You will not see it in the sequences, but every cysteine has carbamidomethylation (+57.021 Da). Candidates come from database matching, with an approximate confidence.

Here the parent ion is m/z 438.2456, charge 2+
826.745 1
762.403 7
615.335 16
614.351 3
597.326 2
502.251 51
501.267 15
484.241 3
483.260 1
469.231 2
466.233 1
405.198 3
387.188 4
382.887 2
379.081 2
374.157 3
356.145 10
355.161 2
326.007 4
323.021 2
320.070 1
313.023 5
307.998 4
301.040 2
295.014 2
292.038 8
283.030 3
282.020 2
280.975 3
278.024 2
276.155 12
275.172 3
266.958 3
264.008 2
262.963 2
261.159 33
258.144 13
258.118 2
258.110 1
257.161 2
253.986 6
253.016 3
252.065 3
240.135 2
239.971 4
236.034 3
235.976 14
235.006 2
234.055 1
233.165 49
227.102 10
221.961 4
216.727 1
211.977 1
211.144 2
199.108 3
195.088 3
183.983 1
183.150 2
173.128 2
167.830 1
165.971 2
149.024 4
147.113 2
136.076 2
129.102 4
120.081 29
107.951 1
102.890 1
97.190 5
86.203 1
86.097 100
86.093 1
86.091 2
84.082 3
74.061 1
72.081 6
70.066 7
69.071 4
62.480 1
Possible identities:
  IFIPEQ[Deamidated]K (0.95)
Monoisotopic mass: 874.4800 Da
Mass error: -3.8 ppm
Bond coverage: 6 of 6
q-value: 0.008
Source protein: Lipocalin 1 (LCN1, G3TP48)
Location: 159-165
Organism: Loxodonta africana
Precursor neutral mass: 874.477 Da
What each peak is: imm P 70.066; imm K-NH3 84.082; imm L/I 86.097; imm F 120.081; y1-H2O 129.102; y1 147.113; IP-CO internal 183.150; PE-CO internal 199.108; IP internal 211.144; PE internal 227.102; a2 233.165; y2-H2O 258.144; b2 261.159; y2 276.155; PEQ[Deamidated] internal 356.145; y3-H2O 387.188; y3 405.198; IPEQ[Deamidated] internal 469.231; y4-H2O 484.241; y4 502.251; y5-H2O 597.326; y5 615.335; y6 762.403

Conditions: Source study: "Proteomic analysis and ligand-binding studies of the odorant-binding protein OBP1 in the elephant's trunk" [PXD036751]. Source organism: Loxodonta africana. Digestion enzyme: trypsin. Tandem mass spectra were obtained on Q Exactive Plus by means of HCD fragmentation.